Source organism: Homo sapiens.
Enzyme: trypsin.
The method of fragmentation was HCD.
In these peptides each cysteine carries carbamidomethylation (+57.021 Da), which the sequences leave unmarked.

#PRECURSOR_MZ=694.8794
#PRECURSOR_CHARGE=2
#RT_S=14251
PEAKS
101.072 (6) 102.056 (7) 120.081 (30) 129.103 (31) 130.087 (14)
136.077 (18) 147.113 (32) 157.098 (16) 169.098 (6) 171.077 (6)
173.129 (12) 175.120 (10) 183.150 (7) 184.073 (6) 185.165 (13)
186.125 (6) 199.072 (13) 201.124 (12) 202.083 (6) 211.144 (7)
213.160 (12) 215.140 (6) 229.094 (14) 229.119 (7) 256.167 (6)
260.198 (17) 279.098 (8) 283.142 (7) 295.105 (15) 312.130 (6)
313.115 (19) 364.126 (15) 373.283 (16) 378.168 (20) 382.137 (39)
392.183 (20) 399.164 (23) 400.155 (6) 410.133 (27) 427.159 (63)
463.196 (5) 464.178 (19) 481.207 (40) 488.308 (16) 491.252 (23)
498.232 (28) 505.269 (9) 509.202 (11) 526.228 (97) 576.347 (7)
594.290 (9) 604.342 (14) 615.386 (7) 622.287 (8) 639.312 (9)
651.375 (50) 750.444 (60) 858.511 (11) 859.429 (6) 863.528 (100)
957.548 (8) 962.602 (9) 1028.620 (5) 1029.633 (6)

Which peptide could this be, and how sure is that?
(pyro)-QSNNVLVYDLLK
Assignment confidence: near certain, 99%

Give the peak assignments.
147.113 y1, 260.198 y2, 373.283 y3, 488.308 y4, 651.375 y5, 750.444 y6, 863.528 y7, 962.602 y8, 199.072 b2, 313.115 b3, 427.159 b4, 526.228 b5, 639.312 b6, 129.103 y1-H2O, 130.087 y1-NH3, 295.105 b3-H2O, 410.133 b4-NH3, 509.202 b5-NH3, 622.287 b6-NH3, 171.077 a2, 399.164 a4, 498.232 a5, 184.073 int SN-H2O, 185.165 int VL-CO, 201.124 int DL-CO, 202.083 int SN, 213.160 int VL, 229.094 int NN, 229.119 int DL, 279.098 int YD, 378.168 int VYD, 392.183 int YDL, 491.252 int LVYD, 505.269 int YDLL, 101.072 Q immonium, 136.077 Y immonium

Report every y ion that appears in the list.
y1, y2, y3, y4, y5, y6, y7 and y8.